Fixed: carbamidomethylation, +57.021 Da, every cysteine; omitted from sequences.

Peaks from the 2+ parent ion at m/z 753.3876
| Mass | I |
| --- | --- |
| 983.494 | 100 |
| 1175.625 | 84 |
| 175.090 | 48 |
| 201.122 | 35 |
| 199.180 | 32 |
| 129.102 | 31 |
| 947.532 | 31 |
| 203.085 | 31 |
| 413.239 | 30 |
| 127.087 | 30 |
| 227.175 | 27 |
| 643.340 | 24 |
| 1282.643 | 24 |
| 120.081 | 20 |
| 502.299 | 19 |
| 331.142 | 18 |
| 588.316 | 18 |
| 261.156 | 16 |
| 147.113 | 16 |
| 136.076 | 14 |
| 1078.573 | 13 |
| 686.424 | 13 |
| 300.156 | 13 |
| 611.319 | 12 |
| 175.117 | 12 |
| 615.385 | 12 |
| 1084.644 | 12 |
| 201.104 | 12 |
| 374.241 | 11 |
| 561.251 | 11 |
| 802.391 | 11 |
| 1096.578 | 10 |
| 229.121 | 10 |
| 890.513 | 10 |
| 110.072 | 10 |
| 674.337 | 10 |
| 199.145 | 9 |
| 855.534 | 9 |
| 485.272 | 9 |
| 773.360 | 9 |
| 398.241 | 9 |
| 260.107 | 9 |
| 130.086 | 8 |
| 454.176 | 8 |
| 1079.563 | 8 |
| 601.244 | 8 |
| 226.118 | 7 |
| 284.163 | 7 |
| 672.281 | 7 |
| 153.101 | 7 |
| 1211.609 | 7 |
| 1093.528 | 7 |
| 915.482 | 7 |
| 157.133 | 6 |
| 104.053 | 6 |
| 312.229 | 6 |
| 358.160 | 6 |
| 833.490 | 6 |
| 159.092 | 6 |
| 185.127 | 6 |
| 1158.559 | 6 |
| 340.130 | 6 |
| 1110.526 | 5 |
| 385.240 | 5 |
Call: AMQPMGGFAIQLNK
Confidence: very high
Next best: nothing close
PTMs: none
Mass error: +5.0 ppm
Share of listed intensity explained: 42%
Cleavages seen: 12 of 13
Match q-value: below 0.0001
Assignments: 104.053 is imm M | 120.081 is imm F | 129.102 is y1-H2O | 130.086 is y1-NH3 | 147.113 is y1 | 175.090 is a2 | 203.085 is b2 | 261.156 is y2 | 331.142 is b3 | 374.241 is y3 | 485.272 is y4-NH3 | 502.299 is y4 | 561.251 is int(PMGGFA) | 588.316 is y11++ | 615.385 is y5 | 686.424 is y6 | 833.490 is y7 | 890.513 is y8 | 947.532 is y9 | 1078.573 is y10 | 1175.625 is y11

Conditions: Sample species: Nasonia vitripennis. Enzyme: trypsin. Run on Q Exactive HF.